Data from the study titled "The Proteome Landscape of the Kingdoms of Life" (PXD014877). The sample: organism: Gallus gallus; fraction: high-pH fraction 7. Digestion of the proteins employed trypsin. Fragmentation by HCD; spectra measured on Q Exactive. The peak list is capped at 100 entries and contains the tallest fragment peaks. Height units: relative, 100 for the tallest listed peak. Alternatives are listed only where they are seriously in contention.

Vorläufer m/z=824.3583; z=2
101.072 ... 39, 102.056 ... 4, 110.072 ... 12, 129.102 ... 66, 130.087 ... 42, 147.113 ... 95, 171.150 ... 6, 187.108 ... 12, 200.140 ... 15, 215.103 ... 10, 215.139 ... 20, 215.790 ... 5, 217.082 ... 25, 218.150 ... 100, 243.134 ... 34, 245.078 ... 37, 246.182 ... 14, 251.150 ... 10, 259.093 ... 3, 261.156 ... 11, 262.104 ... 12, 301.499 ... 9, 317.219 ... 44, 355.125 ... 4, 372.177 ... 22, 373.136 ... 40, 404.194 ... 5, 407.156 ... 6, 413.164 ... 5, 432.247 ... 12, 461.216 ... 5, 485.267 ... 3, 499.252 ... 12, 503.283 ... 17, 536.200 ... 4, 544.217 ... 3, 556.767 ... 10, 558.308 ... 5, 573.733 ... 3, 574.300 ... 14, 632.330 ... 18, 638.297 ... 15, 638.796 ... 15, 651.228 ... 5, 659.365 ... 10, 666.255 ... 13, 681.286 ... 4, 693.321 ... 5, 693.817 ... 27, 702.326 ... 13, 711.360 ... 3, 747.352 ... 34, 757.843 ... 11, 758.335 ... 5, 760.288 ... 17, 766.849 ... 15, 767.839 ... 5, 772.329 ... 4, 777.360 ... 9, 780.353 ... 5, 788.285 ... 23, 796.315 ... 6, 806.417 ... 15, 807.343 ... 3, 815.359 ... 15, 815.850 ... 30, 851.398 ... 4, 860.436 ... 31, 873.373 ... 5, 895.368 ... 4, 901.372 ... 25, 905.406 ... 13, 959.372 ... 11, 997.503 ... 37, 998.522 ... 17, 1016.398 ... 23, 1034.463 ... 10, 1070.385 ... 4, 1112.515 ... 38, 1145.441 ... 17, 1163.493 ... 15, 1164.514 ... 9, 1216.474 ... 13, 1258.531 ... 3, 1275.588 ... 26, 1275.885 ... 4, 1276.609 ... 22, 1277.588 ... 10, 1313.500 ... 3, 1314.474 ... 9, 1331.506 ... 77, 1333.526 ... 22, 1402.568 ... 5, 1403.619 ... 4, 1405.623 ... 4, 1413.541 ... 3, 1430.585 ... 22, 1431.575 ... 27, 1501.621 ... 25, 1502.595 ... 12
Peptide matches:
- DEQYDHLDEADVAK	99%
Elemental formula: C69H102N18O29
Theoretical neutral mass: 1646.7060 Da
Mass error: -2.4 ppm
Intensity explained: 74%
Cleavages seen: 13 of 13
Source protein: Heat shock 70 kDa protein 4 (HSPA4, A0A1D5PPF8)
Residues: 720-733
Stretches of unproven order: none
Peaks accounted for: 101.072: immonium Q | 102.056: immonium E | 110.072: immonium H | 129.102: y1-H2O | 130.087: y1-NH3 | 147.113: y1 | 187.108: internal-DV-CO | 200.140: y2-H2O | 215.103: internal-DV | 217.082: a2 | 218.150: y2 | 245.078: b2 | 251.150: internal-HL | 317.219: y3 | 355.125: b3-H2O | 373.136: b3 | 407.156: internal-QYD | 432.247: y4 | 499.252: y9++ | 503.283: y5 | 536.200: b4 | 544.217: internal-QYDH | 556.767: y10++ | 632.330: y6 | 638.297: y11++ | 638.796: y11++ M+1 | 651.228: b5 | 666.255: b11++ | 693.321: y12-H2O++ | 693.817: y12-NH3++ | 702.326: y12++ | 747.352: y7 | 757.843: y13-H2O++ | 758.335: y13-NH3++ | 760.288: a6 | 766.849: y13++ | 788.285: b6 | 815.359: parent-H2O++ | 815.850: parent-NH3++ | 860.436: y8 | 873.373: a7 | 901.372: b7 | 997.503: y9 | 1016.398: b8 | 1112.515: y10 | 1145.441: b9 | 1216.474: b10 | 1275.588: y11 | 1313.500: b11-H2O | 1314.474: b11-NH3 | 1331.506: b11 | 1413.541: b12-NH3 | 1430.585: b12 | 1501.621: b13